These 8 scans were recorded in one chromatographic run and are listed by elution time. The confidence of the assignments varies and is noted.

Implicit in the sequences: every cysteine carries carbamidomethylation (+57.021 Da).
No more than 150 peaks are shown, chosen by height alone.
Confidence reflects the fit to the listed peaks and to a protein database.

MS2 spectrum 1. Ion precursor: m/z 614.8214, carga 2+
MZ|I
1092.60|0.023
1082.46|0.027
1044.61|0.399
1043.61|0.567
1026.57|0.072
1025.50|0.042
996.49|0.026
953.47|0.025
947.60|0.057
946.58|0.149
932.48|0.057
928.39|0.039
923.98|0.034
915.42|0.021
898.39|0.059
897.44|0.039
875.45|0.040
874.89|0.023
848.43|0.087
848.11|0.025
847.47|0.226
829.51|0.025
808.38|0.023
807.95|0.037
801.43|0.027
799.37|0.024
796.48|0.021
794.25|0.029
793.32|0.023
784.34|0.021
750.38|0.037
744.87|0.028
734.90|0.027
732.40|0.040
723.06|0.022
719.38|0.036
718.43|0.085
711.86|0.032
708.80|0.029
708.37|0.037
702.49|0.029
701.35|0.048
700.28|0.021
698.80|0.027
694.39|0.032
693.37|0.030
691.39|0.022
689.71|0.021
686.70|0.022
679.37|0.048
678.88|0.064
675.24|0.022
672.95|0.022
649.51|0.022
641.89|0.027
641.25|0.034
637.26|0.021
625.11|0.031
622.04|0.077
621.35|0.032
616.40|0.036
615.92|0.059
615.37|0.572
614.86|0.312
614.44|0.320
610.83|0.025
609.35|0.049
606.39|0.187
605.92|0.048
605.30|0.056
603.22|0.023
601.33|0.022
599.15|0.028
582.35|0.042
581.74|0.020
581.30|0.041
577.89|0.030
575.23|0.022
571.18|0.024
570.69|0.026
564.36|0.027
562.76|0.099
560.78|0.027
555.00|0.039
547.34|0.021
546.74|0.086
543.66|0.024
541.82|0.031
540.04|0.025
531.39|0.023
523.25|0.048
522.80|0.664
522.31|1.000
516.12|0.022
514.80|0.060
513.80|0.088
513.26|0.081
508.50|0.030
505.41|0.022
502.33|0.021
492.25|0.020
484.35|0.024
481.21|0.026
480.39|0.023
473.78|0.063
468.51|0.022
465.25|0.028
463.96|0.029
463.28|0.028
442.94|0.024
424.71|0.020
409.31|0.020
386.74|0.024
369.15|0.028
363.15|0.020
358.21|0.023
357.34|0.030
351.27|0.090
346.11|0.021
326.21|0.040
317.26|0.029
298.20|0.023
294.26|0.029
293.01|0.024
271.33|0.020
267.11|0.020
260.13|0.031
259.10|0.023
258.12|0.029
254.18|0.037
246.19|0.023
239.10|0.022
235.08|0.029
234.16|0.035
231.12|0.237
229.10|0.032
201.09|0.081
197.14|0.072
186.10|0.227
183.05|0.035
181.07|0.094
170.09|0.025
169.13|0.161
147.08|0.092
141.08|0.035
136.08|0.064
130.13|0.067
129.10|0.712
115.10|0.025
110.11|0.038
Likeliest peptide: GKPVEHTEGFK - very strong
Peaks accounted for: H immonium at 110.11, y1-H2O at 129.10, y1 at 147.08, b2-NH3 at 169.13, b2 at 186.10, y2 at 294.26, y3 at 351.27, y4-NH3 at 463.28, y4 at 480.39, y9-H2O 2+ at 513.26, y9 2+ at 522.31, y5-NH3 at 564.36, y6 at 718.43, y6 isotope at 719.38, b7-NH3 at 732.40, y7 at 847.47, y8 at 946.58, y8 isotope at 947.60, y9-NH3 at 1026.57, y9 at 1043.61, y9 isotope at 1044.61

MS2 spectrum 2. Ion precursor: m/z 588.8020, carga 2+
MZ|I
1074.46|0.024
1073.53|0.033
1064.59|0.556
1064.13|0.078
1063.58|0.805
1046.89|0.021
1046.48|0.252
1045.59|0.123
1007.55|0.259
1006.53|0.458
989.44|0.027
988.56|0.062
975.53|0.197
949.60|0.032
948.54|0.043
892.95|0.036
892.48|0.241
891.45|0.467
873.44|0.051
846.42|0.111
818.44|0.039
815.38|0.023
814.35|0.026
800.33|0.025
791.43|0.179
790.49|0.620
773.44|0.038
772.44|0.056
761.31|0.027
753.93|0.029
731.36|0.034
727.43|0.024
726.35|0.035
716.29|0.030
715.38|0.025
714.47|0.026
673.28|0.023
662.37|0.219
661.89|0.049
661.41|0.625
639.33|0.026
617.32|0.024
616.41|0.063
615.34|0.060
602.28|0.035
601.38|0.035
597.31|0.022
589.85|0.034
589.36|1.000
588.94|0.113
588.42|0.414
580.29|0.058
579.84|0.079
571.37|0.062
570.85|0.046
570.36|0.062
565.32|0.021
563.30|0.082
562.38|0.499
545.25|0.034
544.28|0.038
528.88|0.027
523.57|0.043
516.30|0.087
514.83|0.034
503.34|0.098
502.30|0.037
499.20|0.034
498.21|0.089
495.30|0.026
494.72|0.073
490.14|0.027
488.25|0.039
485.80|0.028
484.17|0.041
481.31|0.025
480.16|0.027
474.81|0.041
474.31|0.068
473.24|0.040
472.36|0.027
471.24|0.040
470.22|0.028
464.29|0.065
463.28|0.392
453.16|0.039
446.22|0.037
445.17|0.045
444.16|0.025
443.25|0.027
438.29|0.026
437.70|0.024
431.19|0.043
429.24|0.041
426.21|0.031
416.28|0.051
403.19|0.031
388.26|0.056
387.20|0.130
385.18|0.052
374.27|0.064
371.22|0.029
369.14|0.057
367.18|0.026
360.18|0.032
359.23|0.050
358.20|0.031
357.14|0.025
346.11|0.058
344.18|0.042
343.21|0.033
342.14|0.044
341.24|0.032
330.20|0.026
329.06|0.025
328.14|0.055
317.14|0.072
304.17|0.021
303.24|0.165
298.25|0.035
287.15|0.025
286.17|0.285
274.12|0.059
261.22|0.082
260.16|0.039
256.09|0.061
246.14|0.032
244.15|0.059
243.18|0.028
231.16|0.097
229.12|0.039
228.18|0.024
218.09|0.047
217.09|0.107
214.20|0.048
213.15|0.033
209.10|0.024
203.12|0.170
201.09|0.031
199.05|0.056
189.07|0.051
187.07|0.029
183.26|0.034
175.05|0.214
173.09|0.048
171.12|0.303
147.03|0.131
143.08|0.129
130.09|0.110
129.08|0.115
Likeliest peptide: LGDTEVVCGVK - very strong
Peaks accounted for: y1-H2O at 129.08, a2 at 143.08, y1 at 147.03, b2 at 171.12, y2-H2O at 228.18, y2 at 246.14, b3 at 286.17, y3 at 303.24, a4 at 359.23, b4 at 387.20, y4 at 463.28, y4 isotope at 464.29, b5-H2O at 498.21, b5-H2O isotope at 499.20, b5 at 516.30, y5 at 562.38, y5 isotope at 563.30, parent-H2O 2+ at 579.84, b6-H2O at 597.31, b6 at 615.34, y6 at 661.41, b7 at 714.47, y7-H2O at 772.44, y7 at 790.49, y7 isotope at 791.43, a8 at 846.42, y8 at 891.45, y8 isotope at 892.48, y9-H2O at 988.56, y9 at 1006.53, y9 isotope at 1007.55, y10-H2O at 1045.59, y10-NH3 at 1046.48, y10 at 1063.58

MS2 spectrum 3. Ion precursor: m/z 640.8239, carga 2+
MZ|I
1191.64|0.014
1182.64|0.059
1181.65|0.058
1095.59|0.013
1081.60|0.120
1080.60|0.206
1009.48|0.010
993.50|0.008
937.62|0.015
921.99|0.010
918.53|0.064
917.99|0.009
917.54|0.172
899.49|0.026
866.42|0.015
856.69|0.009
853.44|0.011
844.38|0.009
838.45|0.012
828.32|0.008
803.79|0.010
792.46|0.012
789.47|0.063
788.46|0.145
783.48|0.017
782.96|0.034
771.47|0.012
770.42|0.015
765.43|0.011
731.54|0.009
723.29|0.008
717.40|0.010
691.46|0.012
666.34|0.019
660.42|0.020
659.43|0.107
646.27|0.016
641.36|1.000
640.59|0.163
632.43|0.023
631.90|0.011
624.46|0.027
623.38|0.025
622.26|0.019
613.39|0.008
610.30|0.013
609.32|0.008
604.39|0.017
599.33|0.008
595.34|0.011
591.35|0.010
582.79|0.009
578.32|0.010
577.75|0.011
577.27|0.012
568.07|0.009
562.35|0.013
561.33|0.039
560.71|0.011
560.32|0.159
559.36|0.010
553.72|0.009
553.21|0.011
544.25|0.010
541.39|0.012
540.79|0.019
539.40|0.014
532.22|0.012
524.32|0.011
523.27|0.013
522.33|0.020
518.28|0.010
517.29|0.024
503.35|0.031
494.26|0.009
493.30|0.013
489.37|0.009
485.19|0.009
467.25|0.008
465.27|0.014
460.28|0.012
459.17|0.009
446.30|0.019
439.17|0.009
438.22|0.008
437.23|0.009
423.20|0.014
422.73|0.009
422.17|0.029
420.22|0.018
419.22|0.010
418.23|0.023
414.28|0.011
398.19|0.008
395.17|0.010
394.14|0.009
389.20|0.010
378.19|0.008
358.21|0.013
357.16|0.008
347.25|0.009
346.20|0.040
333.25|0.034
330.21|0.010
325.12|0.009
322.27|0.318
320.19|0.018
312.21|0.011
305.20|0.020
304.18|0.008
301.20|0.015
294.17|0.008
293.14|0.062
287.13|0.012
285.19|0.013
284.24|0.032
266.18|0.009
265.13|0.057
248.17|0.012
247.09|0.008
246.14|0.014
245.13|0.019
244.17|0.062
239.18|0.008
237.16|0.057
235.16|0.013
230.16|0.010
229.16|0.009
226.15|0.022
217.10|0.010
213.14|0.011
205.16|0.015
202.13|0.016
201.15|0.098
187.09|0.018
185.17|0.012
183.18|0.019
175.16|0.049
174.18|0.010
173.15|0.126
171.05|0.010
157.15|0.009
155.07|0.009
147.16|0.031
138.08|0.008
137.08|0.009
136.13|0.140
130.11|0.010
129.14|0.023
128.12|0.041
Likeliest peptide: VTYEEVGGLGEK - very strong
Peaks accounted for: Y immonium at 136.13, y1 at 147.16, a2 at 173.15, b2-H2O at 183.18, b2 at 201.15, y3 at 333.25, b3-H2O at 346.20, y4 at 446.30, a4 at 465.27, b4 at 493.30, y5 at 503.35, y6 at 560.32, b5-H2O at 604.39, b5 at 622.26, y7 at 659.43, y7 isotope at 660.42, y8-H2O at 770.42, y8 at 788.46, y8 isotope at 789.47, y9-H2O at 899.49, y9 at 917.54, y10 at 1080.60, y10 isotope at 1081.60, y11 at 1181.65

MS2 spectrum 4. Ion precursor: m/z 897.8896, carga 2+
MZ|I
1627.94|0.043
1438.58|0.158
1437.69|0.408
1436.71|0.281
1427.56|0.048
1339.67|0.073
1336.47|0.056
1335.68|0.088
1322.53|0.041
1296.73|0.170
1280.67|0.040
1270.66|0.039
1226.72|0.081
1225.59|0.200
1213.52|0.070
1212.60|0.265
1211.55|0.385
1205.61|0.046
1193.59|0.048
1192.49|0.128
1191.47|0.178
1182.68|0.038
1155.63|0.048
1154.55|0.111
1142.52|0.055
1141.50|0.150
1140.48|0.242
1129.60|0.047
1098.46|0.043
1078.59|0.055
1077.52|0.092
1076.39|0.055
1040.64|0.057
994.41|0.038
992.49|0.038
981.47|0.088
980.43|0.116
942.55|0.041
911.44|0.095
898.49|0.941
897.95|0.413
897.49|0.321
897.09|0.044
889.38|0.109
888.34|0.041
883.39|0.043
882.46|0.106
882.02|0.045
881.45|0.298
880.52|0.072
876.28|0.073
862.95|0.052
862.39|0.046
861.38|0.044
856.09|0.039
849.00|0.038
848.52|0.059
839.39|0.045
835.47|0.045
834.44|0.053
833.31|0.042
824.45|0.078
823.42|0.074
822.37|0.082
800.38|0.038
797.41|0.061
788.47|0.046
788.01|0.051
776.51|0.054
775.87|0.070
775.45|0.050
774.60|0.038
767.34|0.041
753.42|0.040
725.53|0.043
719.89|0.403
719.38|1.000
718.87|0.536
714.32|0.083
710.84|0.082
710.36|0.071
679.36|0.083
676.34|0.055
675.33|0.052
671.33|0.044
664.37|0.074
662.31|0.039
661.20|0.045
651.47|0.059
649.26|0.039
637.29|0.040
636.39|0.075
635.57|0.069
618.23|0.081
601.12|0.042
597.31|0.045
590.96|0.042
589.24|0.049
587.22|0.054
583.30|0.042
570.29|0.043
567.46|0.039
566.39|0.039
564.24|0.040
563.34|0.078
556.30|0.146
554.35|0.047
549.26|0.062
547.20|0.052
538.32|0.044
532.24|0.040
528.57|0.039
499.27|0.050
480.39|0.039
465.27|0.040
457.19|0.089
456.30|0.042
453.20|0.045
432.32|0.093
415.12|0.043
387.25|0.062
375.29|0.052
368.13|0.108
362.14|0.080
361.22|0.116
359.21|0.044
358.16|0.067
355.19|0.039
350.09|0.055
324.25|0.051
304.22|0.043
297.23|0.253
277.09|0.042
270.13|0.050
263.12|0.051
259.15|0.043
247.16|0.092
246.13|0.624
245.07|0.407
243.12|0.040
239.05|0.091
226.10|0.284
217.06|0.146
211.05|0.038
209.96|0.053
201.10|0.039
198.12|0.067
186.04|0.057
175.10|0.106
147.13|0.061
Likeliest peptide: GYFMAANEDDYNTKR - strong
Peaks accounted for: y1 at 175.10, b3-H2O at 350.09, b3 at 368.13, y3-NH3 at 387.25, b4 at 499.27, b5 at 570.29, y5-NH3 at 664.37, y12 2+ at 714.32, y7 at 911.44, y9 at 1154.55, y9 isotope at 1155.63, y10 at 1225.59, y10 isotope at 1226.72, y11 at 1296.73, y12 at 1427.56

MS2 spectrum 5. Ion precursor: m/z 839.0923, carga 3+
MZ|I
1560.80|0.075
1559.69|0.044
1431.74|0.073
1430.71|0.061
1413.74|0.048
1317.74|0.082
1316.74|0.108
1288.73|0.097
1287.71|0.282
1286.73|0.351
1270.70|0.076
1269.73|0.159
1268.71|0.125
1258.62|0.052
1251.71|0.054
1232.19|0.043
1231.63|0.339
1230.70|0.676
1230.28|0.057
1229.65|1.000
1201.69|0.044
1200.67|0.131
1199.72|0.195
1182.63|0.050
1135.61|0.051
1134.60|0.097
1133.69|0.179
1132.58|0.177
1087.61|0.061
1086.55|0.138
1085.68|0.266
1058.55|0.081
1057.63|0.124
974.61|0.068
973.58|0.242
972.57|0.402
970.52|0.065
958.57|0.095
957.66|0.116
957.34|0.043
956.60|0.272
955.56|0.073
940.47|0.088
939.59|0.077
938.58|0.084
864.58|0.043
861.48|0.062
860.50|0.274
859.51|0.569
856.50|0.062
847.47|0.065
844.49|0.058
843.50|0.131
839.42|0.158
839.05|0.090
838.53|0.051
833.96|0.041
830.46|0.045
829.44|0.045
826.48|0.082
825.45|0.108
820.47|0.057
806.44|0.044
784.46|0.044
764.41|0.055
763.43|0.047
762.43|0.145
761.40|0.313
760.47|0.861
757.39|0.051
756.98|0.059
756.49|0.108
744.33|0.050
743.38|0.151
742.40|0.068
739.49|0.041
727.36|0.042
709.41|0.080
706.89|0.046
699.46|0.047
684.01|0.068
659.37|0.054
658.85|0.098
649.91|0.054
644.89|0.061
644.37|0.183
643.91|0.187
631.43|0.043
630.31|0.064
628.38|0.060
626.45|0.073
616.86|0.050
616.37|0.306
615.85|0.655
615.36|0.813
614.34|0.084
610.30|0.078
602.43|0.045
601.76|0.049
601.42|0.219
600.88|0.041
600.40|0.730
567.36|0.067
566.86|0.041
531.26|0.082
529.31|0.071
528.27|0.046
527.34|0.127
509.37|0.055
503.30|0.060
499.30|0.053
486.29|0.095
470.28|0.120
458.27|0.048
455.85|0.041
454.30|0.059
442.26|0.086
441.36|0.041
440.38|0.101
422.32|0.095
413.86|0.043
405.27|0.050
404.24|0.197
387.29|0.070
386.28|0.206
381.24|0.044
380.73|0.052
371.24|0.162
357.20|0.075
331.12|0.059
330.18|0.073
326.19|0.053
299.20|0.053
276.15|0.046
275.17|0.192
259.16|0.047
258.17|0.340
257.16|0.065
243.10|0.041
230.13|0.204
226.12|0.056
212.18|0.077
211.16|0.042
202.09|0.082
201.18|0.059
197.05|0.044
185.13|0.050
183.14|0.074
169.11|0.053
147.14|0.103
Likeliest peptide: KTPISTQSIENSPCLVCPVEQK - very strong
Peaks accounted for: y1 at 147.14, b2-H2O at 212.18, b2 at 230.13, y2-NH3 at 258.17, y2 at 275.17, y3-H2O at 386.28, y3 at 404.24, y3 isotope at 405.27, b4-H2O or b8 2+ at 422.32, b4 at 440.38, b4 isotope at 441.36, y4-NH3 at 486.29, y4 at 503.30, b5-H2O at 509.37, b5 at 527.34, b5 isotope at 528.27, y5 at 600.40, y10 2+ at 615.36, b6 at 628.38, b12 2+ at 643.91, y11 2+ at 658.85, b7-NH3 at 739.49, y6-H2O at 742.40, y6-NH3 at 743.38, y6-NH3 isotope at 744.33, b7 at 756.49, y6 at 760.47, y6 isotope at 761.40, b8-H2O at 825.45, b8 at 843.50, b8 isotope at 844.49, y7 at 859.51, y7 isotope at 860.50, b9-H2O at 938.58, y8-NH3 at 955.56, b9 at 956.60, y8 at 972.57, y8 isotope at 973.58, a10 at 1057.63, b10 at 1085.68, b10 isotope at 1086.55, y9 at 1132.58, b11 at 1199.72, b11 isotope at 1200.67, y10 at 1229.65, b12-H2O at 1268.71, b12-NH3 at 1269.73, b12-NH3 isotope at 1270.70, b12 at 1286.73, b12 isotope at 1287.71, y11 at 1316.74, y11 isotope at 1317.74, y12 at 1430.71, y13 at 1559.69

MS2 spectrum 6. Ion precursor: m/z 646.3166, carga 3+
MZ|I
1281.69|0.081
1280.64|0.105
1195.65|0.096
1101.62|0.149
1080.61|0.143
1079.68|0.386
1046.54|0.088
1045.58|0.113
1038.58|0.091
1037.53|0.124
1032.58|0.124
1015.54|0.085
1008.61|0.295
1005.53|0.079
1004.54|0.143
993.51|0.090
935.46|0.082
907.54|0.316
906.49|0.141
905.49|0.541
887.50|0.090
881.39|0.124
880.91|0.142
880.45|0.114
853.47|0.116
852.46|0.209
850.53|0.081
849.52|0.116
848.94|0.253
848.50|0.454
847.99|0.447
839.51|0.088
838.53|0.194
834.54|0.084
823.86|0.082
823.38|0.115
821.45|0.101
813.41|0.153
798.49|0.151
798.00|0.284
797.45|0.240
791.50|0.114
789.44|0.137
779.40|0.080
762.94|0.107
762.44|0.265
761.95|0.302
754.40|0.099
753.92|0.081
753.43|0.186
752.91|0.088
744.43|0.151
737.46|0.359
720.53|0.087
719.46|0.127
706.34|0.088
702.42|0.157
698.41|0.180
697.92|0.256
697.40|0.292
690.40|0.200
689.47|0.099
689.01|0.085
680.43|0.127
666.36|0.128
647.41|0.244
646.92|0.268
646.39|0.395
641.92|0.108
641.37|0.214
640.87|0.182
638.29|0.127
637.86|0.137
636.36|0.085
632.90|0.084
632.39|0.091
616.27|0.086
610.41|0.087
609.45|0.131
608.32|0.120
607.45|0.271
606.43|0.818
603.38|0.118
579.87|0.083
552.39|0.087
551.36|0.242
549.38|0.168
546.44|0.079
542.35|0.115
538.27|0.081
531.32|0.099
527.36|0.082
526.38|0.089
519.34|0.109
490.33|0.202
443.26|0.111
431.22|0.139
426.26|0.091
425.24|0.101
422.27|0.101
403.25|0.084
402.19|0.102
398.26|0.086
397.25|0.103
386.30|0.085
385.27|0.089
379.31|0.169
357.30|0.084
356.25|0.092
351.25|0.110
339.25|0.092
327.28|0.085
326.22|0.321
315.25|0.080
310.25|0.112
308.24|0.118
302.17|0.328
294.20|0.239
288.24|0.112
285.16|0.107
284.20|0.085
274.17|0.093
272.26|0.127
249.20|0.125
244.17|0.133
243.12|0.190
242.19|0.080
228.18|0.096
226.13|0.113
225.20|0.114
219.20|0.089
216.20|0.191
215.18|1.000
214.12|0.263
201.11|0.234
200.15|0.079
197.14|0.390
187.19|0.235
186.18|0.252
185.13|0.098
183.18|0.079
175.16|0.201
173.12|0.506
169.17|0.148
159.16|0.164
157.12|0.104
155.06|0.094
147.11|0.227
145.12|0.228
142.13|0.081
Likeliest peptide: EITAEINEGKWDEKFQ - very strong
Peaks accounted for: y1 at 147.11, W immonium at 159.16, a2 at 215.18, b2 at 243.12, y2 at 294.20, b3-H2O at 326.22, y3 at 422.27, y8 2+ at 519.34, y4 at 551.36, y4 isotope at 552.39, b11 2+ at 636.36, y5 at 666.36, y11 2+ at 697.40, y12 2+ at 761.95, y13 2+ at 797.45, y14 2+ at 847.99, y6 at 852.46, y6 isotope at 853.47, y8 at 1037.53, y8 isotope at 1038.58, y10 at 1280.64, y10 isotope at 1281.69

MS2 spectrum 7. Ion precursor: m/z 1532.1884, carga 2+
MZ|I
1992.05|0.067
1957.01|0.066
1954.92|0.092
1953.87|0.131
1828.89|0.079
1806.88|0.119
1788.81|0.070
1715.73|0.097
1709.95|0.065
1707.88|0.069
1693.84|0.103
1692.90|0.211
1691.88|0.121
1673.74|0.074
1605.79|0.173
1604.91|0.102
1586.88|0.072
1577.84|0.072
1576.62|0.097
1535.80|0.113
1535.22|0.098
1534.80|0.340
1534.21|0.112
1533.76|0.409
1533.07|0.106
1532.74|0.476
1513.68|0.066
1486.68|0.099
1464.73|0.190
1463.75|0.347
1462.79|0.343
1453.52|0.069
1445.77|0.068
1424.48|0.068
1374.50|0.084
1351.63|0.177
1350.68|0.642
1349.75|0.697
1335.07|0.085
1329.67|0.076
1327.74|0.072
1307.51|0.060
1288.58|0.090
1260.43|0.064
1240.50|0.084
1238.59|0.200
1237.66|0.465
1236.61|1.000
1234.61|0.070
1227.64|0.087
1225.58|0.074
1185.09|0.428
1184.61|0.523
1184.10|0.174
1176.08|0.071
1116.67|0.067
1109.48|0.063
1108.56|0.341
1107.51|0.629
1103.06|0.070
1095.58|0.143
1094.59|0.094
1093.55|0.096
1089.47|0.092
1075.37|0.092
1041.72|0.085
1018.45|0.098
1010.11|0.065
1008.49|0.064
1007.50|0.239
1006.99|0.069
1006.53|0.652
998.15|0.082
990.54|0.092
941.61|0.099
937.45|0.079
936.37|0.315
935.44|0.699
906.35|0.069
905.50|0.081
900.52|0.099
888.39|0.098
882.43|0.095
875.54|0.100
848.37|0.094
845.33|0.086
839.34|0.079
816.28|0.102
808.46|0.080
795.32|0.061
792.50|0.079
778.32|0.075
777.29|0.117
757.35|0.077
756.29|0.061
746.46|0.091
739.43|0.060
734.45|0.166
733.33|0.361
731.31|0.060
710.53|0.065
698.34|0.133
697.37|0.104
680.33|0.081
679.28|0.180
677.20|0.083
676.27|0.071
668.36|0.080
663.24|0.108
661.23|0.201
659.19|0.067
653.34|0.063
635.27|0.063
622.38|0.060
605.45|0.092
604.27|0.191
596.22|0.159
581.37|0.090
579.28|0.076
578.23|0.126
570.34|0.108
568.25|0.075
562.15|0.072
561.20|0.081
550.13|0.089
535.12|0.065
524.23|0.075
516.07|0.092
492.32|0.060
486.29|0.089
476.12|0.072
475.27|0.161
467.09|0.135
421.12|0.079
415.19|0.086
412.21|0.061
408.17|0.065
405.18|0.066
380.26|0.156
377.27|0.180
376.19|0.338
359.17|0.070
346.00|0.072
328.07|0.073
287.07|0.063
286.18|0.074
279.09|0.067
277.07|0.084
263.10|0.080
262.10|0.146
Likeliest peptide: TSYDETPSTEFNSAALLETASDEEVNSR - very strong
Peaks accounted for: y2 at 262.10, y3-NH3 at 359.17, y3 at 376.19, b4 at 467.09, y4 at 475.27, a5 at 568.25, b5-H2O at 578.23, b5 at 596.22, y5 at 604.27, y5 isotope at 605.45, b6-H2O at 679.28, b6-H2O isotope at 680.33, b6 at 697.37, y6 at 733.33, y6 isotope at 734.45, y7 at 848.37, y8 at 935.44, y8 isotope at 936.37, y9 at 1006.53, y19 2+ at 1041.72, y10-H2O at 1089.47, b10-H2O at 1093.55, y10 at 1107.51, y10 isotope at 1108.56, y22 2+ at 1184.10, y23 2+ at 1234.61, y11 at 1236.61, y11 isotope at 1237.66, b11-H2O at 1240.50, y12 at 1349.75, y12 isotope at 1350.68, y13-NH3 at 1445.77, y13 at 1462.79, y13 isotope at 1463.75, b14-NH3 at 1513.68, y15-H2O at 1586.88, y15 at 1604.91, y16-H2O at 1673.74, y16 at 1691.88, y17-NH3 at 1788.81, b18 at 1957.01

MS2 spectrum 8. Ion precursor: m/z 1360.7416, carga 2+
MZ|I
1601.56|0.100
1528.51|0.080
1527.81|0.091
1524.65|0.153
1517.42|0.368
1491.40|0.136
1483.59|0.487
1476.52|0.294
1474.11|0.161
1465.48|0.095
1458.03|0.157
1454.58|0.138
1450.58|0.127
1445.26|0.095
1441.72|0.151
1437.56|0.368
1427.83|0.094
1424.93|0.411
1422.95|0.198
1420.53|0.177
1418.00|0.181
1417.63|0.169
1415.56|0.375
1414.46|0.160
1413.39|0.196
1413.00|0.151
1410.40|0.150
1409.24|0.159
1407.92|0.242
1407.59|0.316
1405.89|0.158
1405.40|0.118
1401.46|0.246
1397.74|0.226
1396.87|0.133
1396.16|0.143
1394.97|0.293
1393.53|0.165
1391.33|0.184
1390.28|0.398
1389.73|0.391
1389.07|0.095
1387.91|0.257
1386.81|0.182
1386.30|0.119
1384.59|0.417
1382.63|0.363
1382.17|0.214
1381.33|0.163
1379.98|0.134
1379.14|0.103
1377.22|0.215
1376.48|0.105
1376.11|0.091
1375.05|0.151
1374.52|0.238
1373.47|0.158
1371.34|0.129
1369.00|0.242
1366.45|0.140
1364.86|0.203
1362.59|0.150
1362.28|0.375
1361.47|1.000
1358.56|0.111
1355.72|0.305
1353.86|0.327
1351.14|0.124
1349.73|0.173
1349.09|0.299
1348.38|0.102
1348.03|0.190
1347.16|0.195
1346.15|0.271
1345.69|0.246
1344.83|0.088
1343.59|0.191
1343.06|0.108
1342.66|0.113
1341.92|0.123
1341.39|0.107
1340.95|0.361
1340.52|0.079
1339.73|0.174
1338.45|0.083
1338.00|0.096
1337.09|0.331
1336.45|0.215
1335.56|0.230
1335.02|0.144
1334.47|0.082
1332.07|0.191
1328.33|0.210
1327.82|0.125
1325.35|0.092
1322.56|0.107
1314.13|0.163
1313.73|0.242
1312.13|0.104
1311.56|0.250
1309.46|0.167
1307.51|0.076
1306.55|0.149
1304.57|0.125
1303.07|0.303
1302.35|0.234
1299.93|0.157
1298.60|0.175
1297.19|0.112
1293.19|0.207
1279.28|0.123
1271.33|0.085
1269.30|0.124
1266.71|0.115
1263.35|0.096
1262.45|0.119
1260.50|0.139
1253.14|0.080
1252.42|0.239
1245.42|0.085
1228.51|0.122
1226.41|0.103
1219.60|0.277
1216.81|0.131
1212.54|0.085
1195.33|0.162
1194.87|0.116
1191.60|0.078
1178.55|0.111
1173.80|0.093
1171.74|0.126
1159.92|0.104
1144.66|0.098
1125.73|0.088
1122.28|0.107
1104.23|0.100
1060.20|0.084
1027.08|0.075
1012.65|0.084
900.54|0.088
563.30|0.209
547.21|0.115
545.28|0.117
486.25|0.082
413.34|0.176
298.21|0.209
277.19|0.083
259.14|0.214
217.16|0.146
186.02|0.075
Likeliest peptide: TQAWDGKLPLVVGEGGTPFIQIPVTP - weak
Peaks accounted for: y2 at 217.16, y4 at 413.34, b8 at 900.54, y21 2+ at 1060.20, b11-H2O at 1191.60, y13 at 1355.72

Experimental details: The biological material was derived from Nitrosopumilus maritimus SCM1. The study asks how growth temperature and iron availability interact to shape iron requirements and iron use efficiency in the marine ammonia-oxidizing archaeon Nitrosopumilus maritimus SCM1. Cultures were grown at 23, 27 and 32 °C under low-iron (250 nM) and high-iron (1.25 µM) conditions, and whole-cell proteomes were compared. Experimental condition: strain: SCM1; material: whole cells; medium: trace metal clean medium with 1 mM ammonia. Protease: trypsin. Instrument = Orbitrap Fusion. Expect fragment mass errors of up to 0.5 m/z.